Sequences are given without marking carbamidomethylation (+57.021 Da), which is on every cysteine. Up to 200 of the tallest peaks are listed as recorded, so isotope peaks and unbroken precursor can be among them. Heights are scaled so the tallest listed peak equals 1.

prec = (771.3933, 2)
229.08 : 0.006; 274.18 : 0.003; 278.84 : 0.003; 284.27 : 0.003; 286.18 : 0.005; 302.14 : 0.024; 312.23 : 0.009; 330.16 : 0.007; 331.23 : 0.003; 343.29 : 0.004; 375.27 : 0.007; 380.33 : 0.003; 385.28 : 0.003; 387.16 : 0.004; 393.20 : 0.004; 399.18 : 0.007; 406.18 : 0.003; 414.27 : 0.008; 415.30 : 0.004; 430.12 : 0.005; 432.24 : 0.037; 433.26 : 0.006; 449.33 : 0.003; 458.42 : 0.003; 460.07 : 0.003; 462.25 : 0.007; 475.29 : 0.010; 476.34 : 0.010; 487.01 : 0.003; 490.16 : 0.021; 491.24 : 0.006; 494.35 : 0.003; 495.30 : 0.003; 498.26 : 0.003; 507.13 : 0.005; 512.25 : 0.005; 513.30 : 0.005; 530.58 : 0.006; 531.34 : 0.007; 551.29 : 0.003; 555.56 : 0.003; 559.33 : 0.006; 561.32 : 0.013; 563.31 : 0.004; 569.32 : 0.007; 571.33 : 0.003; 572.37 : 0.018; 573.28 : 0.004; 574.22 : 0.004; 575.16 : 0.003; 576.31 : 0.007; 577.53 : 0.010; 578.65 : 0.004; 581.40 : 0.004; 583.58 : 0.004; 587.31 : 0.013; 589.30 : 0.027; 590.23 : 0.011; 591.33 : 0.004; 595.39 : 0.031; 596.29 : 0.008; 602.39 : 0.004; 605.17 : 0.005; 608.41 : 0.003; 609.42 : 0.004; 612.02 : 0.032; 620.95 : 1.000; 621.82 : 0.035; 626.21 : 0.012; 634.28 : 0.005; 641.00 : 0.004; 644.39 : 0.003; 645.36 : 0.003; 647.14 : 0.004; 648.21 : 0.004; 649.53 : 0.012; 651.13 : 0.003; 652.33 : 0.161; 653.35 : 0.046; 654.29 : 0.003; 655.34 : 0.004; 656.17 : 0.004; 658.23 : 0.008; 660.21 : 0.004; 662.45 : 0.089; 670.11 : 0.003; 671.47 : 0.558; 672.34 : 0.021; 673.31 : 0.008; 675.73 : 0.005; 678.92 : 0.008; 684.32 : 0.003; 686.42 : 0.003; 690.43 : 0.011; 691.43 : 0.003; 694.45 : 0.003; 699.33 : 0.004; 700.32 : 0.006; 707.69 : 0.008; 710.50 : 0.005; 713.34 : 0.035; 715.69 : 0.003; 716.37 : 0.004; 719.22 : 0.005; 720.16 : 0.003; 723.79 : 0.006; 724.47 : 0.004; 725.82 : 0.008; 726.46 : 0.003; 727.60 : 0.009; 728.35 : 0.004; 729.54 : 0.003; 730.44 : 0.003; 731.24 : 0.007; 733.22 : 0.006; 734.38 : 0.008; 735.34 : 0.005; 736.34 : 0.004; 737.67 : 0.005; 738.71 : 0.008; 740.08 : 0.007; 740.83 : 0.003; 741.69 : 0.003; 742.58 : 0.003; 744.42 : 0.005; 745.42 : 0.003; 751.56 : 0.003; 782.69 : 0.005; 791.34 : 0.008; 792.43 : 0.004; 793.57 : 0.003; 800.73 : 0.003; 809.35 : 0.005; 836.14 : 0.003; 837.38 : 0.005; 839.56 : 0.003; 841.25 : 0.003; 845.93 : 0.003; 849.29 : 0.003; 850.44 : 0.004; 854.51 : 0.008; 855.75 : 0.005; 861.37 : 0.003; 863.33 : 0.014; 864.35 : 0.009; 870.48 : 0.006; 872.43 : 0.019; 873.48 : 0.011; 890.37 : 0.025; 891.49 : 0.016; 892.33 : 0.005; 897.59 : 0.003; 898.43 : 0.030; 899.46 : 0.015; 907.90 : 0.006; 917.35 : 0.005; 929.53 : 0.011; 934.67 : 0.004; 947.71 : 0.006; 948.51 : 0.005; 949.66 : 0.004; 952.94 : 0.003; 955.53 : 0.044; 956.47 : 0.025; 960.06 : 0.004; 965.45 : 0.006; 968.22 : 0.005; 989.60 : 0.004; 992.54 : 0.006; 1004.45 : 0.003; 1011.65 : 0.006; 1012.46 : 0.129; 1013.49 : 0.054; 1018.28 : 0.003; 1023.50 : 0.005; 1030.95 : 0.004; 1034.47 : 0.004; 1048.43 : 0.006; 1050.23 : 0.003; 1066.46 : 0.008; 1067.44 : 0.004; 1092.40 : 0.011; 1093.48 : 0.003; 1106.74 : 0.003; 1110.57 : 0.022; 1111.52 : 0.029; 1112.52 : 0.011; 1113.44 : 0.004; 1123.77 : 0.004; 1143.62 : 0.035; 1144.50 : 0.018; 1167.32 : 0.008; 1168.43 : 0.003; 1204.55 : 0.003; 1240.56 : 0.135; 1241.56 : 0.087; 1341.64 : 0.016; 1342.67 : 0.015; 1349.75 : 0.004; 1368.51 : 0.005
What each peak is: 432.24 = y4, 595.39 = y5, 652.33 = y6, 898.43 = y8, 955.53 = y9, 1012.46 = y10, 1143.62 = y11, 1240.56 = y12, 620.95 = y12^2, 671.47 = y13^2, 302.14 = b3, 890.37 = b9, 1110.57 = b11, 612.02 = y12-18^2, 662.45 = y13-18^2, 433.26 = y4 M+1, 596.29 = y5 M+1, 653.35 = y6 M+1, 891.49 = b9 M+1, 899.46 = y8 M+1, 956.47 = y9 M+1, 1013.49 = y10 M+1, 1144.50 = y11 M+1, 1241.56 = y12 M+1
Peptide matches:
1. SITPMGGFVGYGTVR - 99%
Modified residues: none | Calculated mass: 1540.7708 Da | Share of listed intensity explained: 71% | Protein match: Ribosomal protein L13 (TCDM_02783, V5B599) | Protein's organism: Trypanosoma cruzi | Observed mass: 1540.772 Da

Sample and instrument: Taxonomy: Trypanosoma cruzi Dm28c. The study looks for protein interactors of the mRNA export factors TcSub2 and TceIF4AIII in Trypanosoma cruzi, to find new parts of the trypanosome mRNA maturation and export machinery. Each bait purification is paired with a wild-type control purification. Conditions of this sample: strain: Dm28c; genotype: wild type. The peptides come from proteins digested with trypsin. The mass spectrometer used for acquisition was LTQ Orbitrap XL ETD. Fragment m/z values are accurate only to about 0.5.